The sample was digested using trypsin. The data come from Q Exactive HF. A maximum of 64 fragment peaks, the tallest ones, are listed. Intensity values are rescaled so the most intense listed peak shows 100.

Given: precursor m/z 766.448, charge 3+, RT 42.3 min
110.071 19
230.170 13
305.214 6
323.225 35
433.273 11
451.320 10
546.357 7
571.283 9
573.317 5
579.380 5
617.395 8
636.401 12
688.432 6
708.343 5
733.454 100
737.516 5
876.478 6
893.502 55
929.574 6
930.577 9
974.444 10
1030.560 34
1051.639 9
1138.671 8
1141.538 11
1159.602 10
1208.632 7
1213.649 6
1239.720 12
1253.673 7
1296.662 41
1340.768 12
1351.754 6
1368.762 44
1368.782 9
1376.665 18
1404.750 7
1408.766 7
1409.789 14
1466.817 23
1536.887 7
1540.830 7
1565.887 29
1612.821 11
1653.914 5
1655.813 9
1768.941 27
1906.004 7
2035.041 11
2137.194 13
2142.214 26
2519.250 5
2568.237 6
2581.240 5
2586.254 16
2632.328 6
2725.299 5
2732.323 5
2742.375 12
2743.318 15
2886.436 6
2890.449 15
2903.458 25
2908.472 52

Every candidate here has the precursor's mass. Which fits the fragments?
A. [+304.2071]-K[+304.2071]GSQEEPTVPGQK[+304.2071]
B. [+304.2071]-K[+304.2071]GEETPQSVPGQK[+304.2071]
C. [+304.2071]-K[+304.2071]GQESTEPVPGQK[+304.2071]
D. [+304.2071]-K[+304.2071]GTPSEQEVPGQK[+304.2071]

Choice C ([+304.2071]-K[+304.2071]GQESTEPVPGQK[+304.2071]). The counts of b and y ions that match are 6 for A, 5 for B, 10 for C and 5 for D.

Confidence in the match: 99%
Labelled peaks:
intact tag: 305.214
y1: 451.320
y2: 579.380
y3: 636.401
y4: 733.454
b1: 737.516
y6: 929.574
b4: 1051.639
b5: 1138.671
b6: 1239.720
a7: 1340.768
b7: 1368.762